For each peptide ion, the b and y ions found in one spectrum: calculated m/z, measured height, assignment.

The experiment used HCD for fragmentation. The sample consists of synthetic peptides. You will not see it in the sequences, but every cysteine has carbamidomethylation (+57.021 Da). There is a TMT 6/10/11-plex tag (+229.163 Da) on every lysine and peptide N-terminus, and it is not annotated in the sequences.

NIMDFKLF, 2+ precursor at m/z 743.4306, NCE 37
344.213 0.78 "b1"
457.297 0.48 "b2"
588.338 0.28 "b3"
604.349 0.53 "b6^2"
636.428 0.16 "y3"
660.891 0.24 "b7^2"
703.365 1.00 "b4"
783.497 0.68 "y4"
850.433 0.18 "b5"
898.524 0.21 "y5"
1029.564 0.30 "y6"
1142.648 0.15 "y7"

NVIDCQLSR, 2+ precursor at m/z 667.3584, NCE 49
175.119 0.66 "y1"
262.151 0.18 "y2"
344.213 1.00 "b1"
375.235 0.08 "y3"
443.282 0.89 "b2"
503.294 0.05 "y4"
556.366 0.32 "b3"
663.324 0.54 "y5"
671.393 0.65 "b4"
778.351 0.07 "y6"
831.423 0.09 "b5"
891.435 0.05 "y7"
959.482 0.04 "b6"
990.504 0.03 "y8"

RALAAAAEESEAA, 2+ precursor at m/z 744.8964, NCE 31
161.092 0.08 "y2"
377.167 0.01 "y4"
392.256 0.03 "b6^2"
427.774 0.02 "b7^2"
457.308 0.01 "b2"
492.295 0.14 "b8^2"
556.817 0.31 "b9^2"
600.333 0.30 "b10^2"
664.854 1.00 "b11^2"
700.373 0.56 "b12^2"
783.504 0.02 "b6"
854.541 0.04 "b7"
983.584 0.07 "b8"
1112.626 0.07 "b9"
1199.658 0.04 "b10"
1328.701 0.03 "b11"

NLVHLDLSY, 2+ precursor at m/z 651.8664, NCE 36
182.081 0.03 "y1"
269.113 0.04 "y2"
344.213 0.04 "b1"
347.216 0.37 "b4^2"
403.758 0.06 "b5^2"
457.297 0.22 "b2"
461.271 1.00 "b6^2"
517.813 0.04 "b7^2"
556.366 0.68 "b3"
561.329 0.03 "b8^2"
693.424 0.15 "b4"
806.509 0.02 "b5"
921.536 0.04 "b6"